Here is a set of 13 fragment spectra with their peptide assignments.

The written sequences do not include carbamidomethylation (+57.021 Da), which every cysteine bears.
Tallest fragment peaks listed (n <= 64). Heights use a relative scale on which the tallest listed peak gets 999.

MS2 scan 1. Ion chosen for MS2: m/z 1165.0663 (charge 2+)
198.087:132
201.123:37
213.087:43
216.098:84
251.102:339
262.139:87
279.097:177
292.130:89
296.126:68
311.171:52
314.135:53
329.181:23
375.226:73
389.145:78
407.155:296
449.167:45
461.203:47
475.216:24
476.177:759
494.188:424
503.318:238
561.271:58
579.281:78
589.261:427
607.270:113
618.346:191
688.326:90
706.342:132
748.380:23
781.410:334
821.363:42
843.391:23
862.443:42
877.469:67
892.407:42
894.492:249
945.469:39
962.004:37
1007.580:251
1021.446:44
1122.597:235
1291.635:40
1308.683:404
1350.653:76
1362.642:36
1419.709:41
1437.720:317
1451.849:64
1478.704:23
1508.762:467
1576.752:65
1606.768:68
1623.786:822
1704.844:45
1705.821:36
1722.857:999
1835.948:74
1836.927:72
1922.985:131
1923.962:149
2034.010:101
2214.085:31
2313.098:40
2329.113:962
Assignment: DYQSIVDAEWDILYDKLDK
Match probability: 99%
Runners-up: n/a
Peak annotations:
198.087:132 internal-QS-H2O
201.123:37 internal-SI
213.087:43 ?
216.098:84 internal-QS
251.102:339 a2
262.139:87 y2
279.097:177 b2
292.130:89 internal-YQ
296.126:68 ?
311.171:52 internal-QSI-H2O
314.135:53 ?
329.181:23 internal-QSI
375.226:73 y3
389.145:78 b3-H2O
407.155:296 b3
449.167:45 ?
461.203:47 ?
475.216:24 ?
476.177:759 b4-H2O
494.188:424 b4
503.318:238 y4
561.271:58 ?
579.281:78 a5
589.261:427 b5-H2O
607.270:113 b5
618.346:191 y5
688.326:90 b6-H2O
706.342:132 b6
748.380:23 ?
781.410:334 y6
821.363:42 b7
843.391:23 ?
862.443:42 ?
877.469:67 y7-NH3
892.407:42 b8
894.492:249 y7
945.469:39 ?
962.004:37 ?
1007.580:251 y8
1021.446:44 b9
1122.597:235 y9
1291.635:40 ?
1308.683:404 y10
1350.653:76 ?
1362.642:36 ?
1419.709:41 y11-H2O
1437.720:317 y11
1451.849:64 ?
1478.704:23 ?
1508.762:467 y12
1576.752:65 ?
1606.768:68 y13-NH3
1623.786:822 y13
1704.844:45 y14-H2O
1705.821:36 y14-NH3
1722.857:999 y14
1835.948:74 y15
1836.927:72 ?
1922.985:131 y16
1923.962:149 ?
2034.010:101 y17-NH3
2214.085:31 y18
2313.098:40 ?
2329.113:962 p

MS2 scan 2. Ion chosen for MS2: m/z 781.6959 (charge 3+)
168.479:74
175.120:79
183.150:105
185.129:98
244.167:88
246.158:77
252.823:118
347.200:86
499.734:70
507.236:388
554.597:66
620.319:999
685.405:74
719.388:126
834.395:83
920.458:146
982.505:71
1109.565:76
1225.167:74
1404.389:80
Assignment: LADSFNWLTDMESNVLCTAR
Match probability: 90%
Runners-up: n/a
Peak annotations:
168.479:74 ?
175.120:79 y1
183.150:105 ?
185.129:98 b2
244.167:88 ?
246.158:77 y2
252.823:118 ?
347.200:86 y3
499.734:70 ?
507.236:388 y4
554.597:66 ?
620.319:999 y5
685.405:74 ?
719.388:126 y6
834.395:83 ?
920.458:146 y8
982.505:71 ?
1109.565:76 ?
1225.167:74 ?
1404.389:80 ?

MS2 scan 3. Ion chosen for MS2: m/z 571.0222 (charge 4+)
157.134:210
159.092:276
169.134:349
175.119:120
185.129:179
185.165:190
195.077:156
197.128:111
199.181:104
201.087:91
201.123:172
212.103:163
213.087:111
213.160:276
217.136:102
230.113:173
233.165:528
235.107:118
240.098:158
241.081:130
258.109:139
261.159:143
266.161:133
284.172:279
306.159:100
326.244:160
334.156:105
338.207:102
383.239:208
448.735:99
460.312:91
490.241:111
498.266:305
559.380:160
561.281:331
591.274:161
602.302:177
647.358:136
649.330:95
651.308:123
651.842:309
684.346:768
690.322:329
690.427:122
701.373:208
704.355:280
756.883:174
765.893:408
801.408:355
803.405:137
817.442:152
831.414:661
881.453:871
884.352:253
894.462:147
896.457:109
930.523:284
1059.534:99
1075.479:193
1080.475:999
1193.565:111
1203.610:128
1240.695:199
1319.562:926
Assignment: QEPVSTHEWQDLFWDVHK
Match probability: 90%
Runners-up: n/a
Peak annotations:
157.134:210 ?
159.092:276 Imm-W
169.134:349 ?
175.119:120 ?
185.129:179 ?
185.165:190 ?
195.077:156 ?
197.128:111 ?
199.181:104 ?
201.087:91 ?
201.123:172 ?
212.103:163 ?
213.087:111 ?
213.160:276 ?
217.136:102 ?
230.113:173 a2
233.165:528 ?
235.107:118 ?
240.098:158 b2-H2O
241.081:130 b2-NH3
258.109:139 b2
261.159:143 ?
266.161:133 y2-H2O
284.172:279 y2
306.159:100 ?
326.244:160 ?
334.156:105 ?
338.207:102 ?
383.239:208 y3
448.735:99 ?
460.312:91 ?
490.241:111 ?
498.266:305 y4
559.380:160 ?
561.281:331 ?
591.274:161 ?
602.302:177 ?
647.358:136 ?
649.330:95 ?
651.308:123 internal-PVSTHE
651.842:309 ?
684.346:768 y5
690.322:329 ?
690.427:122 ?
701.373:208 ?
704.355:280 ?
756.883:174 ?
765.893:408 ?
801.408:355 ?
803.405:137 ?
817.442:152 ?
831.414:661 y6
881.453:871 ?
884.352:253 ?
894.462:147 ?
896.457:109 ?
930.523:284 ?
1059.534:99 y8
1075.479:193 ?
1080.475:999 ?
1193.565:111 ?
1203.610:128 ?
1240.695:199 ?
1319.562:926 b11-H2O

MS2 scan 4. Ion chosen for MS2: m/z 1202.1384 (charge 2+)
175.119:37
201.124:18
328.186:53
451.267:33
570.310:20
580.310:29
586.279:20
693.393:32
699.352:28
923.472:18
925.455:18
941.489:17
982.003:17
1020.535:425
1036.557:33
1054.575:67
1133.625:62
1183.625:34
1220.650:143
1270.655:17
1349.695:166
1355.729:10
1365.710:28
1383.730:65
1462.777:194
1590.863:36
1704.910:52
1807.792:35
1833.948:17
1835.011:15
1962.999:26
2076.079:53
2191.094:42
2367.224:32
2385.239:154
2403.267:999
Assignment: VLDIEENKLESIPTEIEYLR
Match probability: 99%
Runners-up: n/a
Peak annotations:
175.119:37 y1
201.124:18 internal-SI
328.186:53 b3
451.267:33 y3
570.310:20 b5
580.310:29 y4
586.279:20 ?
693.393:32 y5
699.352:28 b6
923.472:18 y7
925.455:18 ?
941.489:17 b8
982.003:17 y16^2+
1020.535:425 y8
1036.557:33 b9-H2O
1054.575:67 b9
1133.625:62 y9
1183.625:34 b10
1220.650:143 y10
1270.655:17 b11
1349.695:166 y11
1355.729:10 ?
1365.710:28 b12-H2O
1383.730:65 b12
1462.777:194 y12
1590.863:36 y13
1704.910:52 y14
1807.792:35 ?
1833.948:17 y15
1835.011:15 ?
1962.999:26 y16
2076.079:53 y17
2191.094:42 y18
2367.224:32 ?
2385.239:154 ?
2403.267:999 p

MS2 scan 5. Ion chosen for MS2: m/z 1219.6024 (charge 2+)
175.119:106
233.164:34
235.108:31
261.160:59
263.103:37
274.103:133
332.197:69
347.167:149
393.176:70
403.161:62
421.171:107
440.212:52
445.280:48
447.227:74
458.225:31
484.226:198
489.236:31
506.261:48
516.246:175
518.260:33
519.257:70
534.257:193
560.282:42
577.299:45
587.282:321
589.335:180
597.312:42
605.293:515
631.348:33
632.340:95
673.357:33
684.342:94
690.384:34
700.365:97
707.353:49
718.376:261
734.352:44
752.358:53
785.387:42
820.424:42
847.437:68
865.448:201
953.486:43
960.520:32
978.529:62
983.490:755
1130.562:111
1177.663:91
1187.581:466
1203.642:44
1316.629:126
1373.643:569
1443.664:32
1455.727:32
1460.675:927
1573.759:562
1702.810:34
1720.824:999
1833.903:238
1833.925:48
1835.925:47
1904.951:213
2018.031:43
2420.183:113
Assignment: SADFLAIFLSGEGFPTTSIHGDR
Match probability: 99%
Runners-up: n/a
Peak annotations:
175.119:106 y1
233.164:34 internal-FL-CO
235.108:31 internal-DF-CO
261.160:59 internal-FL
263.103:37 internal-DF
274.103:133 b3
332.197:69 internal-FLA
347.167:149 y3
393.176:70 a4
403.161:62 b4-H2O
421.171:107 b4
440.212:52 ?
445.280:48 internal-FLAI
447.227:74 ?
458.225:31 ?
484.226:198 y4
489.236:31 ?
506.261:48 a5
516.246:175 b5-H2O
518.260:33 ?
519.257:70 ?
534.257:193 b5
560.282:42 ?
577.299:45 a6
587.282:321 b6-H2O
589.335:180 ?
597.312:42 y5
605.293:515 b6
631.348:33 ?
632.340:95 ?
673.357:33 ?
684.342:94 y6
690.384:34 a7
700.365:97 b7-H2O
707.353:49 ?
718.376:261 b7
734.352:44 ?
752.358:53 ?
785.387:42 y7
820.424:42 ?
847.437:68 b8-H2O
865.448:201 b8
953.486:43 ?
960.520:32 b9-H2O
978.529:62 b9
983.490:755 y9
1130.562:111 y10
1177.663:91 ?
1187.581:466 y11
1203.642:44 ?
1316.629:126 y12
1373.643:569 y13
1443.664:32 ?
1455.727:32 b14
1460.675:927 y14
1573.759:562 y15
1702.810:34 y16-H2O
1720.824:999 y16
1833.903:238 y17
1833.925:48 ?
1835.925:47 ?
1904.951:213 y18
2018.031:43 y19
2420.183:113 ?

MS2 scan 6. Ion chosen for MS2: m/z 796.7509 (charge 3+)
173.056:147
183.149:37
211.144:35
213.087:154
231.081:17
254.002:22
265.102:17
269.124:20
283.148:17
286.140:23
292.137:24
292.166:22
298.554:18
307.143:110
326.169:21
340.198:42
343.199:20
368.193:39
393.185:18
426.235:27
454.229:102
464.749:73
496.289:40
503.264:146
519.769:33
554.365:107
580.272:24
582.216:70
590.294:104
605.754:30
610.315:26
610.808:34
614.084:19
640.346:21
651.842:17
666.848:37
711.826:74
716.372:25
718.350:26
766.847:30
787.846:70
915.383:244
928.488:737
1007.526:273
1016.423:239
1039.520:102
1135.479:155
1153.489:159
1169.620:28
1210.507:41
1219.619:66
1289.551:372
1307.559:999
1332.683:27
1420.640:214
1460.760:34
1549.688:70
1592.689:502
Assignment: YKGYKPGGGVPDIQPIQSPVCK
Match probability: 90%
Runners-up: n/a
Peak annotations:
173.056:147 ?
183.149:37 ?
211.144:35 ?
213.087:154 ?
231.081:17 ?
254.002:22 ?
265.102:17 ?
269.124:20 internal-PGGG
283.148:17 ?
286.140:23 ?
292.137:24 ?
292.166:22 b2
298.554:18 ?
307.143:110 y2
326.169:21 internal-PDI
340.198:42 internal-KPGG
343.199:20 ?
368.193:39 internal-PGGGV
393.185:18 ?
426.235:27 internal-PIQS
454.229:102 internal-PDIQ
464.749:73 y8^2+
496.289:40 ?
503.264:146 y4
519.769:33 y9-H2O^2+
554.365:107 ?
580.272:24 ?
582.216:70 ?
590.294:104 y5
605.754:30 ?
610.315:26 b12^2+
610.808:34 ?
614.084:19 ?
640.346:21 b5
651.842:17 ?
666.848:37 b13^2+
711.826:74 ?
716.372:25 ?
718.350:26 y6
766.847:30 ?
787.846:70 ?
915.383:244 ?
928.488:737 y8
1007.526:273 b10
1016.423:239 ?
1039.520:102 y9-NH3
1135.479:155 ?
1153.489:159 ?
1169.620:28 y10
1210.507:41 ?
1219.619:66 b12
1289.551:372 ?
1307.559:999 ?
1332.683:27 b13
1420.640:214 ?
1460.760:34 b14
1549.688:70 ?
1592.689:502 ?

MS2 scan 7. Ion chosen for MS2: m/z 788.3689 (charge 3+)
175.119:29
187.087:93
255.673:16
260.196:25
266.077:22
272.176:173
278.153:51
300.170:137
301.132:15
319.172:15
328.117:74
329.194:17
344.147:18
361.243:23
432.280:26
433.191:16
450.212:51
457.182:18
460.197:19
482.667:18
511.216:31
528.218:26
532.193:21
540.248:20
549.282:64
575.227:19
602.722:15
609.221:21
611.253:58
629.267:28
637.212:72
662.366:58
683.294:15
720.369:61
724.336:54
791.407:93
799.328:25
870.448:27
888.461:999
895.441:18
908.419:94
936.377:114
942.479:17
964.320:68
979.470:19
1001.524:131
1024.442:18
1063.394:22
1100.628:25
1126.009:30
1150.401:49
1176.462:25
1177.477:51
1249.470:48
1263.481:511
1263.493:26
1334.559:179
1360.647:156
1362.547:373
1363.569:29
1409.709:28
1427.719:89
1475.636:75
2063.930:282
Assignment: LWCDSHHPDDVLPACQATLK
Match probability: 99%
Runners-up: n/a
Peak annotations:
175.119:29 ?
187.087:93 ?
255.673:16 ?
260.196:25 y2
266.077:22 ?
272.176:173 a2
278.153:51 ?
300.170:137 b2
301.132:15 ?
319.172:15 ?
328.117:74 ?
329.194:17 ?
344.147:18 ?
361.243:23 y3
432.280:26 y4
433.191:16 ?
450.212:51 ?
457.182:18 internal-PACQ
460.197:19 b3
482.667:18 ?
511.216:31 ?
528.218:26 internal-PACQA
532.193:21 ?
540.248:20 ?
549.282:64 ?
575.227:19 b4
602.722:15 ?
609.221:21 ?
611.253:58 ?
629.267:28 internal-PACQAT
637.212:72 ?
662.366:58 ?
683.294:15 ?
720.369:61 y6
724.336:54 ?
791.407:93 y7
799.328:25 ?
870.448:27 y8-H2O
888.461:999 y8
895.441:18 ?
908.419:94 ?
936.377:114 b7
942.479:17 ?
964.320:68 ?
979.470:19 ?
1001.524:131 ?
1024.442:18 ?
1063.394:22 ?
1100.628:25 ?
1126.009:30 ?
1150.401:49 ?
1176.462:25 ?
1177.477:51 ?
1249.470:48 ?
1263.481:511 b10
1263.493:26 ?
1334.559:179 a11
1360.647:156 ?
1362.547:373 b11
1363.569:29 ?
1409.709:28 y13-H2O
1427.719:89 y13
1475.636:75 b12
2063.930:282 y18

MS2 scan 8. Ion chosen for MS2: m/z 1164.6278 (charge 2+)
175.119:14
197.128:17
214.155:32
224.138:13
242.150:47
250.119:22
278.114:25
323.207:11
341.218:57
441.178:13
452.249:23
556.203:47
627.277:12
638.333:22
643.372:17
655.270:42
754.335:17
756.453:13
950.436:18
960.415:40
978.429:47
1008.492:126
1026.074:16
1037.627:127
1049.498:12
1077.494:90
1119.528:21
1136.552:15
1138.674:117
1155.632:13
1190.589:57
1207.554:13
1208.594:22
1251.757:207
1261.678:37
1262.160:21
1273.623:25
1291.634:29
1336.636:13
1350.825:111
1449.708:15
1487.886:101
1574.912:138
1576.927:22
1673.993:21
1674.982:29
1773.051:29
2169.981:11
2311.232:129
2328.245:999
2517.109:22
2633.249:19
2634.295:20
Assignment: NYYDVVSHVITPAIIAHFIR
Match probability: 99%
Runners-up: n/a
Peak annotations:
175.119:14 y1
197.128:17 ?
214.155:32 ?
224.138:13 ?
242.150:47 ?
250.119:22 a2
278.114:25 b2
323.207:11 ?
341.218:57 ?
441.178:13 b3
452.249:23 ?
556.203:47 b4
627.277:12 a5
638.333:22 ?
643.372:17 y5
655.270:42 b5
754.335:17 b6
756.453:13 y6
950.436:18 a8
960.415:40 b8-H2O
978.429:47 b8
1008.492:126 ?
1026.074:16 y18^2+
1037.627:127 y9
1049.498:12 ?
1077.494:90 b9
1119.528:21 ?
1136.552:15 ?
1138.674:117 y10
1155.632:13 p-H2O^2+
1190.589:57 b10
1207.554:13 ?
1208.594:22 ?
1251.757:207 y11
1261.678:37 ?
1262.160:21 ?
1273.623:25 b11-H2O
1291.634:29 b11
1336.636:13 ?
1350.825:111 y12
1449.708:15 ?
1487.886:101 y13
1574.912:138 y14
1576.927:22 ?
1673.993:21 y15
1674.982:29 y15 iso1
1773.051:29 y16
2169.981:11 ?
2311.232:129 ?
2328.245:999 p
2517.109:22 ?
2633.249:19 ?
2634.295:20 ?

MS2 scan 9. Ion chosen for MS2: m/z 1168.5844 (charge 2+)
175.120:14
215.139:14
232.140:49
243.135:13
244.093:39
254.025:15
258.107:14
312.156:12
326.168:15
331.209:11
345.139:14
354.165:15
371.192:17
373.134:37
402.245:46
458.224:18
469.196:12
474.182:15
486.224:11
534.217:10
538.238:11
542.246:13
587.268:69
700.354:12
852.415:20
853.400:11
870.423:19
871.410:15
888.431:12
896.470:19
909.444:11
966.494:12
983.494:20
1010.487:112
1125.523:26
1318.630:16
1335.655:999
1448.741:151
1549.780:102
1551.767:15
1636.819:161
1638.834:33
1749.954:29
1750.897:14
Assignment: LTDQELSTLPLDTNTYEAVGR
Match probability: 99%
Runners-up: n/a
Peak annotations:
175.120:14 y1
215.139:14 b2
232.140:49 y2
243.135:13 internal-EL
244.093:39 internal-DQ
254.025:15 ?
258.107:14 internal-QE
312.156:12 b3-H2O
326.168:15 ?
331.209:11 y3
345.139:14 internal-TDQ
354.165:15 ?
371.192:17 internal-QEL
373.134:37 internal-DQE
402.245:46 y4
458.224:18 b4
469.196:12 ?
474.182:15 internal-TDQE
486.224:11 internal-DQEL
534.217:10 ?
538.238:11 ?
542.246:13 ?
587.268:69 b5
700.354:12 b6
852.415:20 ?
853.400:11 ?
870.423:19 b8-H2O
871.410:15 b8-NH3
888.431:12 b8
896.470:19 ?
909.444:11 y8
966.494:12 ?
983.494:20 ?
1010.487:112 y9
1125.523:26 y10
1318.630:16 y12-NH3
1335.655:999 y12
1448.741:151 y13
1549.780:102 y14
1551.767:15 ?
1636.819:161 y15
1638.834:33 ?
1749.954:29 ?
1750.897:14 ?

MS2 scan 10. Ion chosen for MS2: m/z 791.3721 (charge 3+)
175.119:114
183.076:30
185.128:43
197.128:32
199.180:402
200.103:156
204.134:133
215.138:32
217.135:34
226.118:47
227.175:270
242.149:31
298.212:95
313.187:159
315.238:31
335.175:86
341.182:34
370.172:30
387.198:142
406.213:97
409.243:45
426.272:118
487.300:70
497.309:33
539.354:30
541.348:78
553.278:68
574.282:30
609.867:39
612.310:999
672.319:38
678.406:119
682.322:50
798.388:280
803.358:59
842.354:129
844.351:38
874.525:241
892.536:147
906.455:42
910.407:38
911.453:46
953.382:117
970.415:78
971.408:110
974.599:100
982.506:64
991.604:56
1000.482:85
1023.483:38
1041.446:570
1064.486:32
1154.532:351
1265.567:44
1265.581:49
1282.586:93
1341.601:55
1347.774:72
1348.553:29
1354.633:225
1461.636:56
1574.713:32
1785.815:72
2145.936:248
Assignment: IIDDSEVMKEDDALWPQPDR
Match probability: 90%
Runners-up: n/a
Peak annotations:
175.119:114 y1
183.076:30 ?
185.128:43 ?
197.128:32 ?
199.180:402 a2
200.103:156 ?
204.134:133 ?
215.138:32 ?
217.135:34 ?
226.118:47 ?
227.175:270 b2
242.149:31 ?
298.212:95 ?
313.187:159 ?
315.238:31 ?
335.175:86 ?
341.182:34 ?
370.172:30 y3-NH3
387.198:142 y3
406.213:97 ?
409.243:45 ?
426.272:118 ?
487.300:70 ?
497.309:33 ?
539.354:30 ?
541.348:78 ?
553.278:68 ?
574.282:30 ?
609.867:39 ?
612.310:999 y5
672.319:38 ?
678.406:119 ?
682.322:50 ?
798.388:280 y6
803.358:59 ?
842.354:129 ?
844.351:38 ?
874.525:241 ?
892.536:147 ?
906.455:42 ?
910.407:38 ?
911.453:46 ?
953.382:117 ?
970.415:78 ?
971.408:110 ?
974.599:100 ?
982.506:64 y8
991.604:56 ?
1000.482:85 ?
1023.483:38 ?
1041.446:570 ?
1064.486:32 ?
1154.532:351 ?
1265.567:44 ?
1265.581:49 ?
1282.586:93 ?
1341.601:55 y11
1347.774:72 ?
1348.553:29 ?
1354.633:225 ?
1461.636:56 b13
1574.713:32 b14
1785.815:72 ?
2145.936:248 y18

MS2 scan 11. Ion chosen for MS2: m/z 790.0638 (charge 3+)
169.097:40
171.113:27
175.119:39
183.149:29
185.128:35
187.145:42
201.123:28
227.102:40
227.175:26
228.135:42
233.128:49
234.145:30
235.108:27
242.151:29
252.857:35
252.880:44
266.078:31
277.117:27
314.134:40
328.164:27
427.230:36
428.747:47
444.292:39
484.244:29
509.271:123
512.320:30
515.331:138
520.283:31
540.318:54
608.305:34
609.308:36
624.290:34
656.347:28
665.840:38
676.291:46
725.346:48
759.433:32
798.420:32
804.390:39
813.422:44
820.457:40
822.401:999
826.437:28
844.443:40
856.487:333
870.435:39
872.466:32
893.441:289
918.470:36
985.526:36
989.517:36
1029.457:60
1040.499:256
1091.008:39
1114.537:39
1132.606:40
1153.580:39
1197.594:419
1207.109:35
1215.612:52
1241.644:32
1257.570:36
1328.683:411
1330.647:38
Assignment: AGLGGALSGEGPFTIFAPTDGAFSK
Match probability: 99%
Runners-up: n/a
Peak annotations:
169.097:40 internal-AP
171.113:27 internal-GL
175.119:39 ?
183.149:29 ?
185.128:35 internal-AL
187.145:42 ?
201.123:28 internal-LS
227.102:40 ?
227.175:26 ?
228.135:42 internal-GLG
233.128:49 ?
234.145:30 y2
235.108:27 internal-FS
242.151:29 b3
252.857:35 ?
252.880:44 ?
266.078:31 ?
277.117:27 ?
314.134:40 internal-PTD
328.164:27 ?
427.230:36 b6
428.747:47 ?
444.292:39 ?
484.244:29 ?
509.271:123 y5
512.320:30 a7
515.331:138 ?
520.283:31 ?
540.318:54 b7
608.305:34 ?
609.308:36 ?
624.290:34 y6
656.347:28 ?
665.840:38 ?
676.291:46 ?
725.346:48 y7
759.433:32 ?
798.420:32 ?
804.390:39 y8-H2O
813.422:44 b10
820.457:40 ?
822.401:999 y8
826.437:28 ?
844.443:40 ?
856.487:333 ?
870.435:39 b11
872.466:32 ?
893.441:289 y9
918.470:36 ?
985.526:36 ?
989.517:36 ?
1029.457:60 ?
1040.499:256 y10
1091.008:39 ?
1114.537:39 b13
1132.606:40 ?
1153.580:39 y11
1197.594:419 b14-H2O
1207.109:35 ?
1215.612:52 b14
1241.644:32 ?
1257.570:36 ?
1328.683:411 b15
1330.647:38 ?

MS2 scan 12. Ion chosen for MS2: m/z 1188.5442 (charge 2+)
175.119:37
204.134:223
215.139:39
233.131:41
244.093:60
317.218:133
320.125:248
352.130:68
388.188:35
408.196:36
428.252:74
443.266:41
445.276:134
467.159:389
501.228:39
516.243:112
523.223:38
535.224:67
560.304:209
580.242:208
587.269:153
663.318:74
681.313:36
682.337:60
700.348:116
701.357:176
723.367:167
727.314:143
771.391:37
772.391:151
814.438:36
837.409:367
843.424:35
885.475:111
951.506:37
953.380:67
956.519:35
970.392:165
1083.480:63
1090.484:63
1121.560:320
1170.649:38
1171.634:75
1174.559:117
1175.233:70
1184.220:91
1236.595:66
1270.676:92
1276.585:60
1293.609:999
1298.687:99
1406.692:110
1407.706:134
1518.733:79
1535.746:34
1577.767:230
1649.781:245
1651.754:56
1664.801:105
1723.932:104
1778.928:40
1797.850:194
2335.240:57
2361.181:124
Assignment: DGFM(+15.99)LFDQIGDGNINYDQIGK
Match probability: 99%
Runners-up: n/a
Peak annotations:
175.119:37 ?
204.134:223 y2
215.139:39 ?
233.131:41 ?
244.093:60 internal-DQ
317.218:133 y3
320.125:248 b3
352.130:68 internal-GFM(+15.99)
388.188:35 ?
408.196:36 internal-FM(+15.99)L
428.252:74 y4-NH3
443.266:41 ?
445.276:134 y4
467.159:389 b4
501.228:39 ?
516.243:112 b5-CH4SO
523.223:38 internal-M(+15.99)LFD
535.224:67 ?
560.304:209 y5
580.242:208 b5
587.269:153 ?
663.318:74 b6-CH4SO
681.313:36 ?
682.337:60 ?
700.348:116 ?
701.357:176 ?
723.367:167 y6
727.314:143 b6
771.391:37 ?
772.391:151 ?
814.438:36 ?
837.409:367 y7
843.424:35 ?
885.475:111 ?
951.506:37 ?
953.380:67 b8-NH3
956.519:35 ?
970.392:165 b8
1083.480:63 b9
1090.484:63 ?
1121.560:320 y10
1170.649:38 ?
1171.634:75 ?
1174.559:117 ?
1175.233:70 ?
1184.220:91 ?
1236.595:66 y11
1270.676:92 ?
1276.585:60 y12-NH3
1293.609:999 y12
1298.687:99 ?
1406.692:110 y13
1407.706:134 y13 iso1
1518.733:79 ?
1535.746:34 ?
1577.767:230 ?
1649.781:245 y15
1651.754:56 ?
1664.801:105 ?
1723.932:104 ?
1778.928:40 ?
1797.850:194 ?
2335.240:57 ?
2361.181:124 ?

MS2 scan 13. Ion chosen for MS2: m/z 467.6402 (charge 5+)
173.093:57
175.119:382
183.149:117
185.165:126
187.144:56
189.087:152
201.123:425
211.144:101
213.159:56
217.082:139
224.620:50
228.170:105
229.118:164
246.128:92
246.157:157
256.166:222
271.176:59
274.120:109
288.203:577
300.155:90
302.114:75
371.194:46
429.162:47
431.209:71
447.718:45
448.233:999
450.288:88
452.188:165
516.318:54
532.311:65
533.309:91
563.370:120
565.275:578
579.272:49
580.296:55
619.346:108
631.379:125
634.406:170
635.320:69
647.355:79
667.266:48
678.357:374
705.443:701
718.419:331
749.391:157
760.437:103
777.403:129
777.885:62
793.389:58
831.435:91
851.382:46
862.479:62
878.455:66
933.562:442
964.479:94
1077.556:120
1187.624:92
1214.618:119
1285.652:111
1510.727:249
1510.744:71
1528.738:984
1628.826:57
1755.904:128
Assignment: KVPESDHTIALIHAGADMCLR
Match probability: 90%
Runners-up: n/a
Peak annotations:
173.093:57 ?
175.119:382 y1
183.149:117 ?
185.165:126 ?
187.144:56 ?
189.087:152 ?
201.123:425 ?
211.144:101 b2-NH3
213.159:56 ?
217.082:139 ?
224.620:50 y3^2+
228.170:105 b2
229.118:164 ?
246.128:92 ?
246.157:157 ?
256.166:222 ?
271.176:59 y2-NH3
274.120:109 ?
288.203:577 y2
300.155:90 ?
302.114:75 ?
371.194:46 ?
429.162:47 internal-PESD
431.209:71 y3-NH3
447.718:45 b8^2+
448.233:999 y3
450.288:88 ?
452.188:165 ?
516.318:54 ?
532.311:65 ?
533.309:91 ?
563.370:120 ?
565.275:578 ?
579.272:49 y4
580.296:55 ?
619.346:108 ?
631.379:125 ?
634.406:170 ?
635.320:69 ?
647.355:79 ?
667.266:48 internal-PESDHT
678.357:374 ?
705.443:701 ?
718.419:331 ?
749.391:157 ?
760.437:103 ?
777.403:129 ?
777.885:62 ?
793.389:58 b7
831.435:91 ?
851.382:46 ?
862.479:62 ?
878.455:66 b17^2+
933.562:442 ?
964.479:94 ?
1077.556:120 ?
1187.624:92 ?
1214.618:119 ?
1285.652:111 ?
1510.727:249 ?
1510.744:71 ?
1528.738:984 ?
1628.826:57 ?
1755.904:128 b17

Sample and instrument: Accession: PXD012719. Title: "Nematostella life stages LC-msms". The biological source of the sample is Nematostella vectensis. enzyme=trypsin. Analysis was carried out on Q Exactive. These are deconvoluted peaks, so an ion of higher charge, the precursor included, can appear at its 1+ m/z.